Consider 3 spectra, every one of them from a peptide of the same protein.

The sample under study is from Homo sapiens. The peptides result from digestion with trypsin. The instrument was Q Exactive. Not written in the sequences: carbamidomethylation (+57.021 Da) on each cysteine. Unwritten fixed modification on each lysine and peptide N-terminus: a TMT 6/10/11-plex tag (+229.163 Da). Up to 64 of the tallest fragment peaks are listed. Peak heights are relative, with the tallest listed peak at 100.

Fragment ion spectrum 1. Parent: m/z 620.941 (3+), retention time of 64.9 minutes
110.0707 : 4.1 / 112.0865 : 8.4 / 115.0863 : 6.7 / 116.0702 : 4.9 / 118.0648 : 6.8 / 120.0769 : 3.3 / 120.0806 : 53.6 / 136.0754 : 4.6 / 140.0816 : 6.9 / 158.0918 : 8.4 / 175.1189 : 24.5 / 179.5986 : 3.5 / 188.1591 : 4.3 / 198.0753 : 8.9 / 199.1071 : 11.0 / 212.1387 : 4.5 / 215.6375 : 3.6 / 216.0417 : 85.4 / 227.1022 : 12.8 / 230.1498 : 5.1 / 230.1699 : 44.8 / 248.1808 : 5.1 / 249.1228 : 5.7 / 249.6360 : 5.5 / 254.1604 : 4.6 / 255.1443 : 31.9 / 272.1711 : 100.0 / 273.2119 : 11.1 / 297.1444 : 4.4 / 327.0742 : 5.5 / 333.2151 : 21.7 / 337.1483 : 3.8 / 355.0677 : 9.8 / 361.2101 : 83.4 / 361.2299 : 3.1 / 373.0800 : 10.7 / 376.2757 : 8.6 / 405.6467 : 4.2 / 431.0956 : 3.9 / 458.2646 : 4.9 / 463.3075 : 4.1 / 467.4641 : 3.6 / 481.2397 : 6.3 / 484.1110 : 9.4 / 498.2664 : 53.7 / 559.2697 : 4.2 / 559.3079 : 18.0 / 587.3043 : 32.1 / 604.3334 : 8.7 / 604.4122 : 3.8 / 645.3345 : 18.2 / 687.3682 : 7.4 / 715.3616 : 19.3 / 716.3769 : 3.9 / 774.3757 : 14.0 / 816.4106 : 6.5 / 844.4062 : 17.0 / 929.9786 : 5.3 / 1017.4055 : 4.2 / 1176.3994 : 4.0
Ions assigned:
175.1189 → y(1)
272.1711 → y(2)
498.2664 → y(4)
249.6360 → y(4)^2
645.3345 → y(5)
774.3757 → y(6)
1017.4055 → y(7)
361.2101 → b(1)
458.2646 → b(2)
587.3043 → b(3)
715.3616 → b(4)
844.4062 → b(5)
158.0918 → y(1)-17
254.1604 → y(2)-18
255.1443 → y(2)-17
481.2397 → y(4)-17
333.2151 → a(1)
559.3079 → a(3)
687.3682 → a(4)
816.4106 → a(5)
199.1071 → int. PE-28
227.1022 → int. PE
355.0677 → int. EY[+79.9663]-18
373.0800 → int. EY[+79.9663]
112.0865 → Imm-R-17
120.0806 → Imm-F
136.0754 → Imm-Y
216.0417 → Imm-Y(ph)
230.1699 → tag ion
Candidate: MPEQEY[+79.9663]EFPEPR (prob. 99%)

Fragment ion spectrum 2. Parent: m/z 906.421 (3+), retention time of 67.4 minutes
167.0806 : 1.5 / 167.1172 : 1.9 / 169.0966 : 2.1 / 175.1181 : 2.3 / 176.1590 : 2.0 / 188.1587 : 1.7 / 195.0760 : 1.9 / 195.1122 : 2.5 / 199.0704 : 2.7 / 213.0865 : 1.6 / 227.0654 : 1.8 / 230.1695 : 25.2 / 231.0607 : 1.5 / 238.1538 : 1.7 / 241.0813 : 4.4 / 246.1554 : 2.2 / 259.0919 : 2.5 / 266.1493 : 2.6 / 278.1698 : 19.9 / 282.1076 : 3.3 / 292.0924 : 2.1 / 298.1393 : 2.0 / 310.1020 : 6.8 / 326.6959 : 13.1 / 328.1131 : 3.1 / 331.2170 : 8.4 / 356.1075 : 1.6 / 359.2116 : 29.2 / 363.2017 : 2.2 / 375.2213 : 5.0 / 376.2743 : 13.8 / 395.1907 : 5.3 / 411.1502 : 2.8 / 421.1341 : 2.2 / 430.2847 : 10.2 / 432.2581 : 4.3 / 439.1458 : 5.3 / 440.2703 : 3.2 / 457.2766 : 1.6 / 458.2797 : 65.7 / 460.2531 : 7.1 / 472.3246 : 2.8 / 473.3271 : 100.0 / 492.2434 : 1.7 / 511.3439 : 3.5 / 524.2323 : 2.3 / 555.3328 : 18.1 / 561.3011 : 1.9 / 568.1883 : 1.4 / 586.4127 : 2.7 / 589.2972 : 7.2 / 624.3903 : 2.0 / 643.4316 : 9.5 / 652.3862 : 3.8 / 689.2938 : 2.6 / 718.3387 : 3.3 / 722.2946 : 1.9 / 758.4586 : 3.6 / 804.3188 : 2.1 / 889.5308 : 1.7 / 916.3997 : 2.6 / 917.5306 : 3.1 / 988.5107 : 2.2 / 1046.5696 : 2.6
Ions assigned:
376.2743 → y(1)
473.3271 → y(2)
586.4127 → y(3)
643.4316 → y(4)
758.4586 → y(5)
988.5107 → y(7)
359.2116 → b(1)
458.2797 → b(2)
555.3328 → b(3)
652.3862 → b(4)
917.5306 → b(7)
1046.5696 → b(8)
440.2703 → b(2)-18
331.2170 → a(1)
430.2847 → a(2)
624.3903 → a(4)
889.5308 → a(7)
167.1172 → int. PP-28
169.0966 → int. PA
195.1122 → int. PP
231.0607 → int. DD
241.0813 → int. EE-18
259.0919 → int. EE
266.1493 → int. PPA
298.1393 → int. PAE
363.2017 → int. PPPA
395.1907 → int. PPAE
460.2531 → int. PPPPA
492.2434 → int. PPPAE
524.2323 → int. PPAEE
589.2972 → int. PPPPAE
230.1695 → tag ion
Candidate: EVPPPPAEES[+79.9663]EEEDDDGLPK (prob. 99%)

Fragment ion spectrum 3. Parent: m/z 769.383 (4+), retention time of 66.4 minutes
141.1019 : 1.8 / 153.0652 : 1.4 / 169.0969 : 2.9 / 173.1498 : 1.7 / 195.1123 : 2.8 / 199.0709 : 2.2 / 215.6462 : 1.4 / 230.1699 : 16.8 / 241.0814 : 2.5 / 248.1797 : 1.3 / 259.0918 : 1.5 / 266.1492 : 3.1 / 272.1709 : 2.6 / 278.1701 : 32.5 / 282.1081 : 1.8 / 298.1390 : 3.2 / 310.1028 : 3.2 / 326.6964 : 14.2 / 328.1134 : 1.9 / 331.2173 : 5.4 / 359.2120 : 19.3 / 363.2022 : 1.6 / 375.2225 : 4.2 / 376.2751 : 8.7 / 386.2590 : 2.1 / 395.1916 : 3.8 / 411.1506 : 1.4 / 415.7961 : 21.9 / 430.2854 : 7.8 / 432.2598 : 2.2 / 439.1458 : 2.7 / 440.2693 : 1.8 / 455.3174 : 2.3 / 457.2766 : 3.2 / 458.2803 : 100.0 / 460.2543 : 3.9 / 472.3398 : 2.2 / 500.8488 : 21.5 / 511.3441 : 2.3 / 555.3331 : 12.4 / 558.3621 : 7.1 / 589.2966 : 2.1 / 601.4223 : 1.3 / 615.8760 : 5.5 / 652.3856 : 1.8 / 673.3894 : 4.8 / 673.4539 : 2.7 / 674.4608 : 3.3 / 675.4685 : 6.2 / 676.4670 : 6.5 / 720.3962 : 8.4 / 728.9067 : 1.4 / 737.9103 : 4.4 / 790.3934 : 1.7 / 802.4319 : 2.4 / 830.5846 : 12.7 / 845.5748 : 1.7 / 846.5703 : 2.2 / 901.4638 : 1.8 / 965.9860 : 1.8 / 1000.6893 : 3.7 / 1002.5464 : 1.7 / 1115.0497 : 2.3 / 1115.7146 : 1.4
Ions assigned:
376.2751 → y(1)
830.5846 → y(3)
415.7961 → y(3)^2
472.3398 → y(4)^2
1000.6893 → y(5)
500.8488 → y(5)^2
1115.7146 → y(6)
558.3621 → y(6)^2
615.8760 → y(7)^2
673.3894 → y(8)^2
737.9103 → y(9)^2
802.4319 → y(10)^2
359.2120 → b(1)
458.2803 → b(2)
555.3331 → b(3)
652.3856 → b(4)
728.9067 → y(9)-18^2
901.4638 → y(12)-98^2
965.9860 → y(13)-98^2
440.2693 → b(2)-18
331.2173 → a(1)
430.2854 → a(2)
141.1019 → int. PA-28
169.0969 → int. PA
195.1123 → int. PP
241.0814 → int. EE-18
259.0918 → int. EE
266.1492 → int. PPA
298.1390 → int. PAE
363.2022 → int. PPPA
395.1916 → int. PPAE
455.3174 → int. PK
460.2543 → int. PPPPA
589.2966 → int. PPPPAE
230.1699 → tag ion
Candidate: EVPPPPAEES[+79.9663]EEEDDDGLPKK (prob. 99%)

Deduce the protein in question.
Anthrax toxin receptor 1 (ANTXR1, Q9H6X2).

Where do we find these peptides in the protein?
EVPPPPAEESEEEDDDGLPK (353-372), EVPPPPAEESEEEDDDGLPKK (353-373), MPEQEYEFPEPR (420-431).

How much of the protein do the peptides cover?
Coverage = 33/564 residues = 6%.